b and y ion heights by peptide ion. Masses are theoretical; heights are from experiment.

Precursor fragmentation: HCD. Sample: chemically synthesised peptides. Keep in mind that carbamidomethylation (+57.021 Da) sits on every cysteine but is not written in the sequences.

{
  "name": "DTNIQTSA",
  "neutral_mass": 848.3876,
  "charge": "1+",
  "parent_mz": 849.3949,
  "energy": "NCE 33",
  "mz": [177.087, 217.082, 278.135, 331.125, 406.193, 444.209, 673.315],
  "RelativeIntensity": [11, 17, 4, 100, 11, 39, 5],
  "ann": ["y2", "b2", "y3", "b3", "y4", "b4", "b6"]
}

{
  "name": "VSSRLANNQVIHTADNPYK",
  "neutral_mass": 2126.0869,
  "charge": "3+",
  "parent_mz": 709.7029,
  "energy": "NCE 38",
  "mz": [147.113, 187.108, 310.176, 364.706, 407.229, 421.728, 430.241, 473.225, 485.757, 521.272, 535.291, 543.325, 614.362, 636.299, 660.363, 707.336, 710.886, 728.405, 746.405, 803.918, 808.384, 842.448, 860.940, 909.466, 945.442, 970.506, 1058.526, 1069.575, 1182.659, 1319.718],
  "RelativeIntensity": [60, 20, 28, 3, 82, 43, 88, 20, 58, 43, 17, 11, 27, 21, 34, 31, 36, 53, 16, 71, 77, 70, 81, 8, 59, 100, 26, 79, 90, 9],
  "ann": ["y1", "b2", "y2", "b7 2+", "y3", "b8 2+", "b4", "y8 2+", "b9 2+", "y4", "b10 2+", "b5", "b6", "y5", "b12 2+", "y6", "b13 2+", "b7", "b14 2+", "b15 2+", "y7", "b8", "b16 2+", "b17 2+", "y8", "b9", "y9", "b10", "b11", "b12"]
}

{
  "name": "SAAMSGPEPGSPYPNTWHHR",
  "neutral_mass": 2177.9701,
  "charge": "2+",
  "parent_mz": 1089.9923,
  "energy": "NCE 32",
  "mz": [159.076, 175.119, 230.114, 312.178, 361.154, 448.186, 449.237, 505.208, 602.260, 635.316, 724.845, 731.303, 736.364, 837.892, 850.407, 866.403, 909.919, 947.459, 972.409, 975.439, 1010.958, 1110.523, 1207.576, 1294.608, 1351.629, 1448.682, 1577.724, 1674.777, 1731.799, 1818.831],
  "RelativeIntensity": [11, 34, 44, 37, 8, 5, 32, 5, 3, 16, 58, 6, 10, 10, 3, 23, 19, 79, 8, 6, 3, 8, 92, 15, 13, 100, 5, 15, 13, 6],
  "ann": ["b2", "y1", "b3", "y2", "b4", "b5", "y3", "b6", "b7", "y4", "y12 2+", "b8", "y5", "y14 2+", "y6", "y15 2+", "y16 2+", "y7", "b11", "y17 2+", "y18 2+", "y8", "y9", "y10", "y11", "y12", "y13", "y14", "y15", "y16"]
}

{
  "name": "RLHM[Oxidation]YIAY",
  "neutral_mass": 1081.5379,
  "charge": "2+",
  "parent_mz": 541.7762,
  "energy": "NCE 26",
  "mz": [182.081, 253.118, 270.192, 277.647, 359.179, 366.202, 407.251, 415.721, 451.239, 529.266, 554.287, 717.350, 813.360, 830.434, 901.471],
  "RelativeIntensity": [23, 30, 2, 10, 90, 3, 8, 84, 100, 2, 11, 25, 2, 34, 19],
  "ann": ["y1", "y2", "b2", "b4 2+", "b5 2+", "y3", "b3", "b6 2+", "b7 2+", "y4", "b4", "b5", "y6", "b6", "b7"]
}

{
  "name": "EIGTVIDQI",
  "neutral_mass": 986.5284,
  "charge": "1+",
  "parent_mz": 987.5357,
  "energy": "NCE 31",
  "mz": [243.134, 260.160, 300.155, 375.187, 401.203, 488.271, 500.271, 613.356, 728.383, 745.409, 856.441],
  "RelativeIntensity": [84, 49, 19, 35, 78, 27, 100, 22, 24, 11, 11],
  "ann": ["b2", "y2", "b3", "y3", "b4", "y4", "b5", "b6", "b7", "y7", "b8"]
}

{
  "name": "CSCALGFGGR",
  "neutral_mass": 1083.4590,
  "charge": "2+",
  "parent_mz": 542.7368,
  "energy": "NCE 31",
  "mz": [175.119, 232.140, 248.070, 289.162, 408.101, 419.205, 436.230, 479.138, 493.252, 592.222, 606.336, 677.373, 837.404, 924.436],
  "RelativeIntensity": [6, 1, 23, 16, 21, 5, 12, 13, 100, 2, 62, 51, 69, 24],
  "ann": ["y1", "y2", "b2", "y3", "b3", "y8 2+", "y4", "b4", "y5", "b5", "y6", "y7", "y8", "y9"]
}

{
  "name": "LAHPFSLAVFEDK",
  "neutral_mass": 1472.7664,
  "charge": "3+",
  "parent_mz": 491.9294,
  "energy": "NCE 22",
  "mz": [147.113, 185.128, 262.140, 269.629, 319.163, 322.187, 327.174, 354.682, 383.716, 391.182, 411.224, 419.240, 468.769, 538.251, 566.309, 576.800, 637.319, 653.341, 680.848, 708.356, 766.425, 821.440, 837.462, 908.472, 936.530],
  "RelativeIntensity": [2, 2, 11, 12, 28, 7, 5, 10, 13, 12, 4, 27, 4, 100, 3, 3, 67, 31, 2, 45, 30, 3, 42, 1, 6],
  "ann": ["y1", "b2", "y2", "y4 2+", "y5 2+", "b3", "b6 2+", "y6 2+", "b7 2+", "y3", "y7 2+", "b4", "b9 2+", "y4", "b5", "y10 2+", "y5", "b6", "y12 2+", "y6", "b7", "y7", "b8", "y8", "b9"]
}

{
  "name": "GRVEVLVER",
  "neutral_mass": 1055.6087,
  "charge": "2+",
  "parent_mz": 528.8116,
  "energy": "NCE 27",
  "mz": [175.119, 214.130, 304.162, 313.198, 327.700, 377.235, 403.230, 422.250, 442.241, 500.301, 516.314, 541.309, 615.382, 654.393, 744.425, 753.462, 843.493, 882.504],
  "RelativeIntensity": [100, 21, 7, 4, 4, 3, 10, 4, 24, 6, 31, 16, 42, 37, 37, 41, 54, 94],
  "ann": ["y1", "b2", "y2", "b3", "b6 2+", "b7 2+", "y3", "y7 2+", "b4", "y8 2+", "y4", "b5", "y5", "b6", "y6", "b7", "y7", "b8"]
}

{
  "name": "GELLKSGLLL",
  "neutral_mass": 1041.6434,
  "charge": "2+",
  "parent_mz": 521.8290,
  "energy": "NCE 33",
  "mz": [132.102, 187.071, 245.186, 300.155, 413.239, 428.797, 502.324, 541.334, 628.366, 630.419, 685.388, 743.503, 798.472, 856.587, 911.556],
  "RelativeIntensity": [98, 84, 76, 86, 21, 2, 7, 8, 9, 87, 27, 76, 100, 42, 27],
  "ann": ["y1", "b2", "y2", "b3", "b4", "y8 2+", "y5", "b5", "b6", "y6", "b7", "y7", "b8", "y8", "b9"]
}

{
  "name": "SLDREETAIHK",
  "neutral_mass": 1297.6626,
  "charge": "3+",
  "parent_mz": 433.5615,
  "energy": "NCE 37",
  "mz": [147.113, 201.123, 234.650, 284.172, 285.174, 316.150, 397.256, 416.196, 468.293, 472.251, 492.267, 549.781, 569.341, 601.294, 606.323, 698.383, 730.337, 827.426, 831.384, 902.421, 1015.505],
  "RelativeIntensity": [38, 23, 2, 100, 13, 1, 14, 1, 16, 9, 12, 38, 11, 10, 7, 2, 12, 2, 3, 7, 1],
  "ann": ["y1", "b2", "y4 2+", "y2", "y5 2+", "b3", "y3", "b7 2+", "y4", "b4", "y8 2+", "y9 2+", "y5", "b5", "y10 2+", "y6", "b6", "y7", "b7", "b8", "b9"]
}